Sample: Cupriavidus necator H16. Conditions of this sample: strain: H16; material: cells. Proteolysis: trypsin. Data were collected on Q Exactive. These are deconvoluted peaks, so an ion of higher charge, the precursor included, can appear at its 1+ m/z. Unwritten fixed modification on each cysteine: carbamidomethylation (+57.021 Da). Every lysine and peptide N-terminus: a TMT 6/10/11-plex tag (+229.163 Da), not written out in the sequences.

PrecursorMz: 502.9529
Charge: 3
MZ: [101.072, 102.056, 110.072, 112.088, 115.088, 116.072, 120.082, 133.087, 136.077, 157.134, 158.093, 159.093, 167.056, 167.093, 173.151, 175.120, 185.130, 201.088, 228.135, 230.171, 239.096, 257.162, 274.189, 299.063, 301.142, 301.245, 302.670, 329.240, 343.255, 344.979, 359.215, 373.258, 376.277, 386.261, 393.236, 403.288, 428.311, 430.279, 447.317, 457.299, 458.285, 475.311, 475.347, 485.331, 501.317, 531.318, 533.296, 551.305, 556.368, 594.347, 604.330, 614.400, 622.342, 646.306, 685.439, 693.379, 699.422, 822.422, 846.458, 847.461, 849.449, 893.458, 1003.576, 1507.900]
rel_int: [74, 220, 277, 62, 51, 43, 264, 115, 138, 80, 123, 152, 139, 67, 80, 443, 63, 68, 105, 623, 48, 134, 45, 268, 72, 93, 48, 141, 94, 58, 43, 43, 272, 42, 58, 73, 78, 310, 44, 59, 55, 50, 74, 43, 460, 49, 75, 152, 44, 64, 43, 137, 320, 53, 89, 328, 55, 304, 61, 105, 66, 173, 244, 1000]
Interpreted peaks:
102.056  Imm-E
112.088  Imm-R-NH3
136.077  Imm-Y
158.093  y1-NH3
175.120  y1
228.135  internal AGV
230.171  intact tag
257.162  y2-NH3
274.189  y2
373.258  y3
393.236  b1
430.279  y4
501.317  y5
533.296  b3-H2O
551.305  b3
594.347  a4
604.330  b4-H2O
614.400  y6
622.342  b4
685.439  y7
693.379  b5
822.422  b6
893.458  b7
Interpretation: YASAAEALAGVVR
Est. probability: 0.99
Mods: only the fixed ones | Elemental formula: C64[13C]4H112N17[15N]O20 | Mass error: -2.4 ppm | Bond coverage: 11 of 12 | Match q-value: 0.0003 | Source protein: CoA transferase subunit A (H16_A1331, Q0KC00) | Position in protein: 5-17 | Protein's organism: Cupriavidus necator | Stretches of unproven order: A2-S3